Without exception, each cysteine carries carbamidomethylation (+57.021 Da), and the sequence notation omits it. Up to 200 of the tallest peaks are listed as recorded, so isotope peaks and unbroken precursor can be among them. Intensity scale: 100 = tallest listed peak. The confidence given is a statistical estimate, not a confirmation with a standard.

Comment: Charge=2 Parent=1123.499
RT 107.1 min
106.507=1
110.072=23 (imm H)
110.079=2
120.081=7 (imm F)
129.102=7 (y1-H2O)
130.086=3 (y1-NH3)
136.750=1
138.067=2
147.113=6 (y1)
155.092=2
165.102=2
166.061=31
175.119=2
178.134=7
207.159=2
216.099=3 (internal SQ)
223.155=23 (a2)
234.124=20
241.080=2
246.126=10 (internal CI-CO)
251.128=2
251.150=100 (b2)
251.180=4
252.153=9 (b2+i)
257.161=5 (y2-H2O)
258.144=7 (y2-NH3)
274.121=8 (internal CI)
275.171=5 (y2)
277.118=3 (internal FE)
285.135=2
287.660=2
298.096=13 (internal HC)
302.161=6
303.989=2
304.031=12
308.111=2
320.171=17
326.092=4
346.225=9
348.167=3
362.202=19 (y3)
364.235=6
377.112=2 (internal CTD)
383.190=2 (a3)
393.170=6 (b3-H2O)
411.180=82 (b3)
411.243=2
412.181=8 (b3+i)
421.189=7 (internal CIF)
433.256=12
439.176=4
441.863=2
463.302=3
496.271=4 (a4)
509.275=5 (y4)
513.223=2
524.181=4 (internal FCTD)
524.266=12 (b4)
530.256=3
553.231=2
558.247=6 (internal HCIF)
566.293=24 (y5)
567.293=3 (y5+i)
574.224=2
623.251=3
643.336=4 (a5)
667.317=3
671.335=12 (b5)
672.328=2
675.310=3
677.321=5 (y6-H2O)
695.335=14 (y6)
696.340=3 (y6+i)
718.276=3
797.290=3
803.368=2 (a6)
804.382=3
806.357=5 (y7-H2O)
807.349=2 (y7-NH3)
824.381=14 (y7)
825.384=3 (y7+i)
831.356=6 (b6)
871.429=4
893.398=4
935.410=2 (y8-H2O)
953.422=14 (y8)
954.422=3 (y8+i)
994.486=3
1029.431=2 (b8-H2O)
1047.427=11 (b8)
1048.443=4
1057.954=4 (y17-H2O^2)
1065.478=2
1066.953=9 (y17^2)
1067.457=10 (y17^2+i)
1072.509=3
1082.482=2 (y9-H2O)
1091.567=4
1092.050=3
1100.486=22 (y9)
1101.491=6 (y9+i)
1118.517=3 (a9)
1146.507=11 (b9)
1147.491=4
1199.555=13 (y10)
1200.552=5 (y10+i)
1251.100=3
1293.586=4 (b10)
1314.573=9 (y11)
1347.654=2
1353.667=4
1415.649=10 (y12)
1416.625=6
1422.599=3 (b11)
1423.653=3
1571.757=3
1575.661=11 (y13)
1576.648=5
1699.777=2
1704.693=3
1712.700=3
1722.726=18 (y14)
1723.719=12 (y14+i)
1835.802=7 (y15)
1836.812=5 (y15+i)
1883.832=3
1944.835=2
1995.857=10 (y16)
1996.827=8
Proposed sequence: IHCIFCTDVFEEEGFSQK
ID confidence: firm
Alternative assignments: none in contention
Share of listed intensity explained: 72% | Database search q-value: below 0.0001 | Protein match: LmbE family protein (HCBAA847_0809, A0AAI8MN96) | Protein's organism: Helicobacter cinaedi | Observed mass: 2244.983 Da

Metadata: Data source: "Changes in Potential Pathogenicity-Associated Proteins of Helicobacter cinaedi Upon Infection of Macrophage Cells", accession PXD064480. The specimen is from Helicobacter cinaedi CCUG 18818 = ATCC BAA-847. Experimental condition: strain: ATCC BAA-847. Digestion protease: trypsin. The spectra were recorded on Q Exactive HF.